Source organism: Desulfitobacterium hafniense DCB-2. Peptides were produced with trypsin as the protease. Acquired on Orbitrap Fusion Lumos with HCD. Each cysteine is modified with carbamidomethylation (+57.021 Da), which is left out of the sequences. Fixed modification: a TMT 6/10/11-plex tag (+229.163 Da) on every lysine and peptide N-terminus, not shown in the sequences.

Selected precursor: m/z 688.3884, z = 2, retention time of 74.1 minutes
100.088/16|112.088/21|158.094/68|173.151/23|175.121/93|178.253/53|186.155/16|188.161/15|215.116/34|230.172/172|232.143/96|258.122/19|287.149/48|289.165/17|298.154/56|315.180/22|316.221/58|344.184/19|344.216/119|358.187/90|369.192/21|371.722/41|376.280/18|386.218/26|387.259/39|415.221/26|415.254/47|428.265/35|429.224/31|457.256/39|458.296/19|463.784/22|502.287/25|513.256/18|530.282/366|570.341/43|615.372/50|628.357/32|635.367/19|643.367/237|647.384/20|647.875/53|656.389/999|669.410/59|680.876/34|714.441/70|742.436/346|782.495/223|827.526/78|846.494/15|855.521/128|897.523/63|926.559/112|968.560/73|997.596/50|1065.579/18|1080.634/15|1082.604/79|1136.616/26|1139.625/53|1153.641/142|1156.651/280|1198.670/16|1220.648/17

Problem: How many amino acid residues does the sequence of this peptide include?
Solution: 11 residues in total.

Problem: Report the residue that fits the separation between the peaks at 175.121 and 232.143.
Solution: A difference of 57.022 is observed; it matches glycine (G), residue mass 57.021.

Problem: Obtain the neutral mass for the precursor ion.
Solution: (m/z − 1.00728) × 2 = 1374.762 Da.

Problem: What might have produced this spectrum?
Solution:
#1 NADIVIAAM[+15.9949]GR (0.99)

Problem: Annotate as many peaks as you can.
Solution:
Imm-R-17 112.088
y1-17 158.094
y1 175.121
y2-17 215.116
tag ion 230.172
y2 232.143
y3-64 315.180
a1 316.221
b1 344.216
y4-64 386.218
a2 387.259
b2 415.254
y5-64 457.256
a3 502.287
b3-17 513.256
b3 530.282
y6-64 570.341
a4 615.372
b4 643.367
p-64^2 656.389
y7-64 669.410
a5 714.441
b5 742.436
y8-64 782.495
a6 827.526
y8 846.494
b6 855.521
y9-64 897.523
b7 926.559
y10-64 968.560
b8 997.596
b9-64 1080.634